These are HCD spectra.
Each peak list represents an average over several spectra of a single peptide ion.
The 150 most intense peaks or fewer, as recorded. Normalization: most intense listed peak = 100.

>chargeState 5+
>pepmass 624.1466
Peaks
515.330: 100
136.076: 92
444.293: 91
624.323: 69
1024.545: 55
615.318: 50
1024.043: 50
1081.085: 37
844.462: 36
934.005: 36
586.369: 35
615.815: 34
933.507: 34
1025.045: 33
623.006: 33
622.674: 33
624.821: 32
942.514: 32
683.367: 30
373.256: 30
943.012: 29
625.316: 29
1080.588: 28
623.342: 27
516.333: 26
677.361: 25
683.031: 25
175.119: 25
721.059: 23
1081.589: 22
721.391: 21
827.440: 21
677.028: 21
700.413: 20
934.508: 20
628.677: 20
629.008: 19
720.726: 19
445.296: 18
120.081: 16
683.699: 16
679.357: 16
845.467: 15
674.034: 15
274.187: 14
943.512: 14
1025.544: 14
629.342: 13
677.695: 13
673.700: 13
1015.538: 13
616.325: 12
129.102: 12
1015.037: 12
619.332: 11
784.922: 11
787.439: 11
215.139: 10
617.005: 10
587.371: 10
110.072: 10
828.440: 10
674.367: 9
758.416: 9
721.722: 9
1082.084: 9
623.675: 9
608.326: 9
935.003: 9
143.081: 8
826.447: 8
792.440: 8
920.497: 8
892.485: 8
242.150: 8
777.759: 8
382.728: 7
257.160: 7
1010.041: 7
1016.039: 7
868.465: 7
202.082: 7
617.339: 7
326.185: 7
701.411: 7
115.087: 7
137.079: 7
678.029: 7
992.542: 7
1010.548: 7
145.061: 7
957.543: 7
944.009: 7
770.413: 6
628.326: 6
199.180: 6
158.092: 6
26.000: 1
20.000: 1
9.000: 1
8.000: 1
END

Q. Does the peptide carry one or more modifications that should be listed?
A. Yes, the peptide is modified: oxidation on M5.

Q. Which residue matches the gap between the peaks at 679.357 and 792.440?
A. The residue mass of leucine or isoleucine (L/I) is 113.084, which matches the gap of 113.083.

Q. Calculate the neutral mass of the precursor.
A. 3115.697 Da, from (m/z − 1.00728) × 5.

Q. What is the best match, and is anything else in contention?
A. IPAHM(ox)IIIASHRPDITTYLLGSNAAAVVR (prob. 99%)

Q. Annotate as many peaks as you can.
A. 175.119: y1; 274.187: y2; 373.256: y3; 444.293: y4; 515.330: y5; 586.369: y6; 700.413: y7; 787.439: y8; 844.462: y9; 957.543: y10; 679.357: b6; 792.440: b7; 784.922: b14(2+); 942.514: b17(2+); 628.677: b17(3+); 1024.043: b18(2+); 683.031: b18(3+); 1080.588: b19(2+); 720.726: b19(3+); 758.416: b20(3+); 158.092: y1-NH3; 257.160: y2-NH3; 770.413: y8-NH3; 826.447: y9-H2O; 827.440: y9-NH3; 933.507: b17-H2O(2+); 1015.037: b18-H2O(2+); 115.087: internal AA-CO; 143.081: internal AA; 145.061: internal GS; 202.082: internal SN; 215.139: internal IT; 242.150: internal AAV; 110.072: imm H; 136.076: imm Y; 137.079: imm Y 13C; 445.296: y4 13C; 516.333: y5 13C; 587.371: y6 13C; 629.008: b17(3+) 13C; 629.342: b17(3+) 13C2; 683.367: b18(3+) 13C; 683.699: b18(3+) 13C2; 701.411: y7 13C; 721.059: b19(3+) 13C; 721.391: b19(3+) 13C2; 721.722: b19(3+) 13C3; 828.440: y9-NH3 13C; 845.467: y9 13C; 934.005: b17-H2O(2+) 13C; 934.508: b17-H2O(2+) 13C2; 935.003: b17-H2O(2+) 13C3; 943.012: b17(2+) 13C; 943.512: b17(2+) 13C2; 944.009: b17(2+) 13C3; 1015.538: b18-H2O(2+) 13C; 1016.039: b18-H2O(2+) 13C2; 1024.545: b18(2+) 13C; 1025.045: b18(2+) 13C2; 1025.544: b18(2+) 13C3; 1081.085: b19(2+) 13C; 1081.589: b19(2+) 13C2; 1082.084: b19(2+) 13C3

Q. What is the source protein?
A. Universal stress protein F (uspF, P37903), residues 106 to 134.

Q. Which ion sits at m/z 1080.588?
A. That peak, m/z 1080.588, is b19(2+): the first 19 residues (IPAHMIIIASHRPDITTYL), charge 2+.

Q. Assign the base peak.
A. The peak at m/z 515.330 comes from y5, that is, the last 5 residues (AAVVR), charge 1+.

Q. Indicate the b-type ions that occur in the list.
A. b6, b7, b14, b17, b18, b19 and b20.